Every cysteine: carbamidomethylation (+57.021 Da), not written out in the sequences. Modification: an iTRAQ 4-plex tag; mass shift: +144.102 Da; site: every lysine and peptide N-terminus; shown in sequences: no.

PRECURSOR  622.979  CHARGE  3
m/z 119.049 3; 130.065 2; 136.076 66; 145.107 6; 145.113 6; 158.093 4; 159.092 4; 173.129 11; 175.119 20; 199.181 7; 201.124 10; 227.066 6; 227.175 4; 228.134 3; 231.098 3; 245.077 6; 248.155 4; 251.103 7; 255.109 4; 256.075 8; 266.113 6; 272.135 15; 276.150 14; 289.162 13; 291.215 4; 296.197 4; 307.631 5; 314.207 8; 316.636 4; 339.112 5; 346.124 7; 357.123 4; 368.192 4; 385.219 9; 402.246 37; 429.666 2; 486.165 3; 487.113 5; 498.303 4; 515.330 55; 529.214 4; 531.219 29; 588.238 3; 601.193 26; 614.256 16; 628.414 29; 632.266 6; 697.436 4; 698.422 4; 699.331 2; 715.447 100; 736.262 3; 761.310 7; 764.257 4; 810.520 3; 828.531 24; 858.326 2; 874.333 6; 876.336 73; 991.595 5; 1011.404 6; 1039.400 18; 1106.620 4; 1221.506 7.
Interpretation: MP(+15.99)CT(-18.01)EDYLSLILNR
Conf.: 80%
Neutral mass: 1865.915 Da
Peak annotations:
* 136.076 = Y immonium
* 158.093 = y1-NH3
* 173.129 = int LS-CO
* 175.119 = y1
* 199.181 = int LI-CO
* 201.124 = int LS
* 227.066 = int ED-H2O
* 227.175 = int LI
* 228.134 = int LN
* 245.077 = int ED
* 248.155 = a1
* 272.135 = y2-NH3
* 276.150 = b1
* 289.162 = y2
* 296.197 = int LSL-H2O
* 314.207 = int LSL
* 339.112 = int P(+15.99)CT(-18.01)-H2O
* 357.123 = int P(+15.99)CT(-18.01)
* 385.219 = y3-NH3
* 402.246 = y3
* 486.165 = int P(+15.99)CT(-18.01)E
* 498.303 = y4-NH3
* 515.330 = y4
* 531.219 = b3-H2O
* 601.193 = int P(+15.99)CT(-18.01)ED
* 614.256 = b4-H2O
* 628.414 = y5
* 632.266 = b4
* 697.436 = y6-H2O
* 698.422 = y6-NH3
* 715.447 = y6
* 761.310 = b5
* 764.257 = int P(+15.99)CT(-18.01)EDY
* 810.520 = y7-H2O
* 828.531 = y7
* 858.326 = b6-H2O
* 876.336 = b6
* 991.595 = y8
* 1011.404 = a7
* 1039.400 = b7
* 1106.620 = y9
* 1221.506 = b9-H2O

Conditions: Sample species: Mus musculus. The sample: material: sperm; itraq mix: Cmtm4 knockout and wild type. The proteins were cleaved with trypsin. Instrument: Q Exactive.